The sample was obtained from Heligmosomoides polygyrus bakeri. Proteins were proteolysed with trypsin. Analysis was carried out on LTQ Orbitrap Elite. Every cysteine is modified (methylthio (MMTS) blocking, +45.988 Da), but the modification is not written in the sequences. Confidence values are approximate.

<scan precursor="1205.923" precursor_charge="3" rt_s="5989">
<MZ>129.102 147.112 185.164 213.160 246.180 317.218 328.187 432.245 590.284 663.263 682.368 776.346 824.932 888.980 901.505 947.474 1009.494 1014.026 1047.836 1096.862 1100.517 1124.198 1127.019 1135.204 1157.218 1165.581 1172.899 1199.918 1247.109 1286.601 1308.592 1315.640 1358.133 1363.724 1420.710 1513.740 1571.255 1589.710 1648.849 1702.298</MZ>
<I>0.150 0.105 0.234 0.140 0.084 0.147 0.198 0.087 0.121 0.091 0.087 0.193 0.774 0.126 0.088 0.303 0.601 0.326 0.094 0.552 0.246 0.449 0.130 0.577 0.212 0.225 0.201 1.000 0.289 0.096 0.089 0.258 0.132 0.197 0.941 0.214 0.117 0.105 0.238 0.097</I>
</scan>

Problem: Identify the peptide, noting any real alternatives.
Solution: {"VIDFDGEPLHYSTDYSKPTSPEHVQIVEDAVK": 0.99}

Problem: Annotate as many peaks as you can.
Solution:
* 129.102 = y1-18
* 147.112 = y1
* 185.164 = a2
* 213.160 = b2
* 246.180 = y2
* 317.218 = y3
* 328.187 = b3
* 432.245 = y4
* 590.284 = b5
* 682.368 = y12^2
* 776.346 = b7
* 824.932 = y15^2
* 888.980 = y16^2
* 901.505 = y8
* 1014.026 = y18^2
* 1096.862 = y29^3
* 1127.019 = b20^2
* 1135.204 = y30^3
* 1165.581 = y21^2
* 1172.899 = y31^3
* 1199.918 = precursor-18^3
* 1247.109 = y22^2
* 1286.601 = b11
* 1308.592 = b23^2
* 1315.640 = y23^2
* 1358.133 = b24^2
* 1363.724 = y12
* 1420.710 = y25^2
* 1513.740 = y27^2
* 1571.255 = y28^2
* 1589.710 = b14
* 1648.849 = y15
* 1702.298 = y30^2